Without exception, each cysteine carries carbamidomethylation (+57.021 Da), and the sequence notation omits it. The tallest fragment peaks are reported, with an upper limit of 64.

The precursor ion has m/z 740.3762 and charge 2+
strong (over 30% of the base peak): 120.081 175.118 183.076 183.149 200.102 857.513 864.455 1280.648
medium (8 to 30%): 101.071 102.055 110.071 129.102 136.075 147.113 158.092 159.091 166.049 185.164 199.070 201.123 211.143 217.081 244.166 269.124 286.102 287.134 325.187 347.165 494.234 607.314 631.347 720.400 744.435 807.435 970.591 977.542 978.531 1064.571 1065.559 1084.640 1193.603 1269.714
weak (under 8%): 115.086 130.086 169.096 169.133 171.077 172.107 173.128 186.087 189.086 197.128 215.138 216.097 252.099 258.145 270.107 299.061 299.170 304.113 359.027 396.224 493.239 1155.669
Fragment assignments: 175.12 y(1), 347.17 y(3), 494.23 y(4), 607.31 y(5), 720.40 y(6), 807.44 y(7), 864.46 y(8), 977.54 y(9), 1064.57 y(10), 1193.60 y(11), 1280.65 y(12), 200.10 b(2), 287.13 b(3), 158.09 y(1)-NH3, 183.08 b(2)-NH3, 269.12 b(3)-H2O, 270.11 b(3)-NH3, 172.11 a(2), 173.13 int. SL-CO, 189.09 int. SE-CO, 199.07 int. SE-H2O, 201.12 int. SL, 216.10 int. QS, 217.08 int. SE, 258.15 int. SLG, 286.10 int. SES-H2O, 304.11 int. SES, 101.07 imm Q, 102.06 imm E, 120.08 imm F
Candidate: AQSESLGSIIFGDR (near certain, 99%)
Modified residues: none
Chemical formula: C63H102N18O23
Monoisotopic mass: 1478.7365 Da
Mass error: +0.9 ppm
From protein: Transmembrane 9 superfamily member (DASC09_058080, A0AAV5QUQ5)
Residues: 80-93
Measured neutral mass: 1478.738 Da
Stretches of unproven order: A1-Q2, G12-D13

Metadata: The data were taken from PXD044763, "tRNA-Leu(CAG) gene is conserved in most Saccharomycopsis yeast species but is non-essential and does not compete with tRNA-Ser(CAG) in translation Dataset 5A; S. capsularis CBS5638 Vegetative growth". Sample: Saccharomycopsis capsularis. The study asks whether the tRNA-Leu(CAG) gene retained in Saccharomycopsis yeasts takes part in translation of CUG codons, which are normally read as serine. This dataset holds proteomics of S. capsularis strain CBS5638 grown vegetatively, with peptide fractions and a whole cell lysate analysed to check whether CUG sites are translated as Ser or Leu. Sample conditions: strain: CBS5638; material: cells; time: 3 days (vegetative growth); medium: YPD agar. Peptides were produced with trypsin as the protease. Acquisition instrument: Q Exactive. Fragments with a clear isotope pattern were recalculated as singly charged ions.